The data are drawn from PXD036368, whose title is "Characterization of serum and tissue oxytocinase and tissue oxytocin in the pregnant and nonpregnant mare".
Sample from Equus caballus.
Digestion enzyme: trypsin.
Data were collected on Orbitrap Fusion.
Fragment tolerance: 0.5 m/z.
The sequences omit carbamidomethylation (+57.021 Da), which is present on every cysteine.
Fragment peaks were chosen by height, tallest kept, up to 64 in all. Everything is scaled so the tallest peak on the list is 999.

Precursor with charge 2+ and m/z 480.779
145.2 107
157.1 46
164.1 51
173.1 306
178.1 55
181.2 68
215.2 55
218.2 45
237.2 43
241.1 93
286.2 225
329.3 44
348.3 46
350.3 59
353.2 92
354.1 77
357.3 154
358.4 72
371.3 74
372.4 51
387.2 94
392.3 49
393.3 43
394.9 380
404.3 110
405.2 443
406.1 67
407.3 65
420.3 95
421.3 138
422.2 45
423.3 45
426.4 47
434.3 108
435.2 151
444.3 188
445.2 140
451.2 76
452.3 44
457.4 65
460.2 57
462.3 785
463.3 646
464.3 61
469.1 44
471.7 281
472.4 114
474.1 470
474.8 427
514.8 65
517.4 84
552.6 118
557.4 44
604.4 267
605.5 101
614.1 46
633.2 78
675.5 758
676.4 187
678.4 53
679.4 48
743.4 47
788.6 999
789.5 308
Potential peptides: {"TAIASLWAK": 0.99}
Modifications: none
Intensity explained: 48%
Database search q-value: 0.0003
Source protein: Globin B2 (GLNB2, A0A1K0FUK6)
Location: 10-18
Measured neutral mass: 959.543 Da
Order not shown by the fragments: T1-A2, A8-K9
Peak identities:
145.2 107 a2
157.1 46 ?
164.1 51 ?
173.1 306 b2
178.1 55 ?
181.2 68 ?
215.2 55 ?
218.2 45 y2
237.2 43 ?
241.1 93 ?
286.2 225 b3
329.3 44 ?
348.3 46 ?
350.3 59 ?
353.2 92 ?
354.1 77 ?
357.3 154 b4
358.4 72 ?
371.3 74 ?
372.4 51 ?
387.2 94 y3-17
392.3 49 ?
393.3 43 ?
394.9 380 y7^2+
404.3 110 y3
405.2 443 ?
406.1 67 ?
407.3 65 ?
420.3 95 ?
421.3 138 y8-18^2+
422.2 45 ?
423.3 45 ?
426.4 47 b5-18
434.3 108 ?
435.2 151 ?
444.3 188 b5
445.2 140 ?
451.2 76 ?
452.3 44 ?
457.4 65 ?
460.2 57 ?
462.3 785 ?
463.3 646 ?
464.3 61 ?
469.1 44 ?
471.7 281 parent-18^2+
472.4 114 ?
474.1 470 ?
474.8 427 ?
514.8 65 ?
517.4 84 y4
552.6 118 ?
557.4 44 b6
604.4 267 y5
605.5 101 y5 M+1
614.1 46 ?
633.2 78 ?
675.5 758 y6
676.4 187 y6 M+1
678.4 53 ?
679.4 48 ?
743.4 47 b7
788.6 999 y7
789.5 308 y7 M+1